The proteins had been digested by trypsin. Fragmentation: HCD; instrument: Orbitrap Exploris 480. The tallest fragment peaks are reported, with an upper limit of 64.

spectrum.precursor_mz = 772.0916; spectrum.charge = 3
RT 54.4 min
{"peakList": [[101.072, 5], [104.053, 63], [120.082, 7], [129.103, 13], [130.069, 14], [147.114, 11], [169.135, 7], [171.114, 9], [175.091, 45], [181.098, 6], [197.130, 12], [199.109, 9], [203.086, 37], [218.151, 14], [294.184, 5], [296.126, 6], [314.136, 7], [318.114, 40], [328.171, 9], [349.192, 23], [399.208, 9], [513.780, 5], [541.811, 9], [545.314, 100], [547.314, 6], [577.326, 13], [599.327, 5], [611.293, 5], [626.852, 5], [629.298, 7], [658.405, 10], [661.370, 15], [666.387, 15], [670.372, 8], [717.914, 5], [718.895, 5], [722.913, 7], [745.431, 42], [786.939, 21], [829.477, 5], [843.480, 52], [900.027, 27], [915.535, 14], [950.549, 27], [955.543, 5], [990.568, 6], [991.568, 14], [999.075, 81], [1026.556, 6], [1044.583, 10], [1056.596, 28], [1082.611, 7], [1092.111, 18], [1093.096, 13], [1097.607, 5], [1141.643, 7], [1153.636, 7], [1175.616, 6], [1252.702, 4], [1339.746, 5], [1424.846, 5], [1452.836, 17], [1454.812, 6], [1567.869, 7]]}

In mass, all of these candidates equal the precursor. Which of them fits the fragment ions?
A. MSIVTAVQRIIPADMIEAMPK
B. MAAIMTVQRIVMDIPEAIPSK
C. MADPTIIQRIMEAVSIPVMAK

The peptide is MADPTIIQRIMEAVSIPVMAK (C). The b and y ions that match come to 2 for A, 4 for B and 22 for C.

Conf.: firm, 99%
Fragment ions: y1 147.114, y2 218.151, y3 349.192, y5 545.314, y6 658.405, y7 745.431, y9 915.535, y10 1044.583, y11 1175.616, y13 2+ 722.913, y14 2+ 786.939, y15 2+ 843.480, y16 2+ 900.027, y17 2+ 950.549, y18 2+ 999.075, y18 3+ 666.387, y19 2+ 1056.596, y20 2+ 1092.111, b2 203.086, b3 318.114, b6 629.298, b9 1026.556, b9 2+ 513.780, y1-H2O 129.103, y18-NH3 2+ 990.568, b6-H2O 611.293, a2 175.091, int(PV-CO) 169.135, int(AV) 171.114, int(PT-H2O) 181.098, int(PV) 197.130, int(PT) 199.109, int(DPT-H2O) 296.126, int(DPT) 314.136, int(PVM) 328.171, int(PVMA) 399.208, imm. Q 101.072, imm. M 104.053